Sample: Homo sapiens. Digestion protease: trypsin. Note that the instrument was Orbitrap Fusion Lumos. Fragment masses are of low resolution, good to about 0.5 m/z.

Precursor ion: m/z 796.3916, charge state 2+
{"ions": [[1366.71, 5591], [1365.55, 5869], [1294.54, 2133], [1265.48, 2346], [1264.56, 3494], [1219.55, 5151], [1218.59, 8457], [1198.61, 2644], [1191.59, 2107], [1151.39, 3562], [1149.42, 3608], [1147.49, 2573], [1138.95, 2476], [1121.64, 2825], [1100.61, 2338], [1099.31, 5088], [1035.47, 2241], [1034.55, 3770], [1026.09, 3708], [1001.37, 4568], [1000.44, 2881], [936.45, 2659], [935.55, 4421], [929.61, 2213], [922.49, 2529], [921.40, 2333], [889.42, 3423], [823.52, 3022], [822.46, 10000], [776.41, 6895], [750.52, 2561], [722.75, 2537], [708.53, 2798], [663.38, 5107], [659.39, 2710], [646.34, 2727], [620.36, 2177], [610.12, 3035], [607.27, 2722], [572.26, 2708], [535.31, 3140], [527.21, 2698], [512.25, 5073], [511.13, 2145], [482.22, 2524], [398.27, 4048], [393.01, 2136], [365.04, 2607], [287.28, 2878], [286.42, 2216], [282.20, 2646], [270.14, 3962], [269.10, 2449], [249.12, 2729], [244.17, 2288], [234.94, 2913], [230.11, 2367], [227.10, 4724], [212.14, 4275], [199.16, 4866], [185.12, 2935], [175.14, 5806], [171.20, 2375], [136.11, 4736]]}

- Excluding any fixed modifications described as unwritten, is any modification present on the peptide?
  The answer is no.

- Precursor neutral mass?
  1590.769 Da. Working: subtract the proton mass 1.00728 from the m/z, then multiply by 2.

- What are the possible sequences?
  ILTDEMLLQACEGR - confident

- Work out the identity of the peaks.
  y_1 175.14 | y_5 535.31 | y_6 663.38 | y_7 776.41 | y_8 889.42 | y_9++ 511.13 | y_10 1149.42 | y_11 1264.56 | y_12 1365.55 | b_2 227.10 | b_5 572.26 | b_8 929.61 | y_6-NH3 646.34 | a_2 199.16 | a_10 1100.61 | y_11 isotope 1265.48 | y_12 isotope 1366.71

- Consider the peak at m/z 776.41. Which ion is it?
  m/z 776.41 is identified as y_7, representing the last 7 residues (LQACEGR), charge 1+.

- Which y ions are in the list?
  y1, y5, y6, y7, y8, y9, y10, y11 and y12.

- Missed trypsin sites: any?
  It has none.